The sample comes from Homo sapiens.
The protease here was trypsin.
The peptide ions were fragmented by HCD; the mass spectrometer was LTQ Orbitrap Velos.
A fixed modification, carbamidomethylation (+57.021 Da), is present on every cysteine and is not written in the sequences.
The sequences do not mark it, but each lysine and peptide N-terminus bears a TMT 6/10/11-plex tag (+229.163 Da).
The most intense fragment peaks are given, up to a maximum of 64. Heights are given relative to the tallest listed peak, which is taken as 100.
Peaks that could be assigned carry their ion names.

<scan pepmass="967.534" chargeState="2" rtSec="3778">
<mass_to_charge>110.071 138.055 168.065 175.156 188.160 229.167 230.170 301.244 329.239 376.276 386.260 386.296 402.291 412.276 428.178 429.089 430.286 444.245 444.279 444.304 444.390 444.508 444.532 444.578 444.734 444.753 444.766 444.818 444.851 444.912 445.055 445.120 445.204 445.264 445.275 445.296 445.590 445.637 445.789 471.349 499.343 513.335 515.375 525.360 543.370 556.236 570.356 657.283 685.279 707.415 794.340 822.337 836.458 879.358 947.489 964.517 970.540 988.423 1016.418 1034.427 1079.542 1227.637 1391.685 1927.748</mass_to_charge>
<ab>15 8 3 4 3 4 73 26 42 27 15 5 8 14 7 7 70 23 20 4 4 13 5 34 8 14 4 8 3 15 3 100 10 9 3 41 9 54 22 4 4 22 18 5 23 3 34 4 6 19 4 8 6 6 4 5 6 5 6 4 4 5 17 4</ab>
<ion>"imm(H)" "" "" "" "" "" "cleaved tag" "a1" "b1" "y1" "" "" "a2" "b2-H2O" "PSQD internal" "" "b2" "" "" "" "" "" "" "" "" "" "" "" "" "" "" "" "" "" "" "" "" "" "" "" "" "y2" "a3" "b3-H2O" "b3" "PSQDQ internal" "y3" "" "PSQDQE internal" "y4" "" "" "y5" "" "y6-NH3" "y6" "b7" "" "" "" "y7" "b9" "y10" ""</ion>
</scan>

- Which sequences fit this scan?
  VTIPSQDQEHGHK 90%

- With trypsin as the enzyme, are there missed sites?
  No missed sites.